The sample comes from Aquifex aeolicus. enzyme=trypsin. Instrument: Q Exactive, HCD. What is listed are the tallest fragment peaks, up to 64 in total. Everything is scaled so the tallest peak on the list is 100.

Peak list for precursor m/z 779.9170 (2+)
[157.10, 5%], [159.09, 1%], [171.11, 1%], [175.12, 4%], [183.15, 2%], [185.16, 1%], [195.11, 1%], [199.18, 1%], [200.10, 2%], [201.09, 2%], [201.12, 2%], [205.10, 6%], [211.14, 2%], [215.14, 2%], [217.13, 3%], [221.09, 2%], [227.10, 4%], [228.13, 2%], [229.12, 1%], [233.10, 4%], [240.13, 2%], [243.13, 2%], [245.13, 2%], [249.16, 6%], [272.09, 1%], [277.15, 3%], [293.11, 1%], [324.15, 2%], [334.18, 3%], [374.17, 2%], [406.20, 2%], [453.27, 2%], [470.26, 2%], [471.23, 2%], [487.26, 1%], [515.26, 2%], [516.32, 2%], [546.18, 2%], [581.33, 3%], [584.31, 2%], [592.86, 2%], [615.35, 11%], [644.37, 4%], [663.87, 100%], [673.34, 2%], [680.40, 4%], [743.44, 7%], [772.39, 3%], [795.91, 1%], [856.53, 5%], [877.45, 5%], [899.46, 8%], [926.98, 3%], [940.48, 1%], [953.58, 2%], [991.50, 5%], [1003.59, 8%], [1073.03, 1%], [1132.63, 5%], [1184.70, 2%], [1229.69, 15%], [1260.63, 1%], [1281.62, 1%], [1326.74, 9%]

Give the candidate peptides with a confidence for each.
TMPPEFIVQEVLR 99%

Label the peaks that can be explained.
175.12 [y1]; 516.32 [y4]; 644.37 [y5]; 743.44 [y6]; 856.53 [y7]; 1003.59 [y8]; 1132.63 [y9]; 1229.69 [y10]; 615.35 [y10^2+]; 1326.74 [y11]; 663.87 [y11^2+]; 233.10 [b2]; 205.10 [a2]; 195.11 [int. PP]; 201.12 [int. EV-CO]; 227.10 [int. PE]; 228.13 [int. VQ]; 229.12 [int. EV]; 324.15 [int. PPE]; 374.17 [int. PEF]; 470.26 [int. IVQE]; 471.23 [int. PPEF]; 487.26 [int. PEFI]; 584.31 [int. PPEFI]

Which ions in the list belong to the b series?
b2.

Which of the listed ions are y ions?
y1, y4, y5, y6, y7, y8, y9, y10 and y11.

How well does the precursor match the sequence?
The error is -2.0 ppm relative to the theoretical m/z of 779.9185.

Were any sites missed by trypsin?
No site was missed.